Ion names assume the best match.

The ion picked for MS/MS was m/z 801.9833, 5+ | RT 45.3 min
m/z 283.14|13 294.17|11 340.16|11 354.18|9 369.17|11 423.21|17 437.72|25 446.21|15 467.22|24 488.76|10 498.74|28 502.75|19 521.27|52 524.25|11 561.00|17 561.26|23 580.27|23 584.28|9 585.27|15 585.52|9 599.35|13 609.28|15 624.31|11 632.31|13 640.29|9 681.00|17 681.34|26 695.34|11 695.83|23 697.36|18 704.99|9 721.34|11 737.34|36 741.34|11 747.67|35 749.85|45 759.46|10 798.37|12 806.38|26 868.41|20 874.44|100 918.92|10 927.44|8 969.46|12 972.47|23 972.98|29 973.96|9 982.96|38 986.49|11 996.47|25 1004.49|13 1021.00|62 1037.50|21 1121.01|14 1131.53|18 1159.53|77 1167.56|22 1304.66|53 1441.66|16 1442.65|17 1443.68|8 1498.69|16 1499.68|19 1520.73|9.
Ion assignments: {"int. PGQ": 283.14, "b2": 294.17, "int. QPN": 340.16, "int. PQQ": 354.18, "b3": 423.21, "y7²⁺": 437.72, "int. PPSGQ": 467.22, "b8²⁺": 498.74, "y4": 521.27, "b9²⁺": 580.27, "int. PPYGGH": 609.28, "y5-NH3": 632.31, "int. PYGGHQ": 640.29, "y18³⁺": 681.00, "y18³⁺+i": 681.34, "b12²⁺": 721.34, "b13-NH3²⁺": 741.34, "b13²⁺": 749.85, "b14²⁺": 798.37, "b7": 868.41, "y7": 874.44, "b17²⁺": 918.92, "y17²⁺": 972.47, "y17²⁺+i": 972.98, "b18²⁺": 982.96, "b8": 996.47, "y18²⁺": 1021.00, "y8": 1037.50, "a9": 1131.53, "b9": 1159.53, "y11": 1304.66, "b12": 1441.66, "b12+i": 1442.65, "b13": 1498.69}
Likeliest peptide: RHEPYGQQYPGQGPPSGQPPYGGHQPGLYPQQPNYK as its M+1 isotope - highly likely
Calculated monoisotopic mass: 4003.8779 Da; Backbone bonds with an ion: 15 of 35; From protein: AT-rich interactive domain-containing protein 1B (ARID1B, Q8NFD5); Organism: Homo sapiens; Neutral mass: 4004.880 Da (M+1 peak)

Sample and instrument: The sample under study is from Homo sapiens. Digest: trypsin. Fragmentation type: HCD.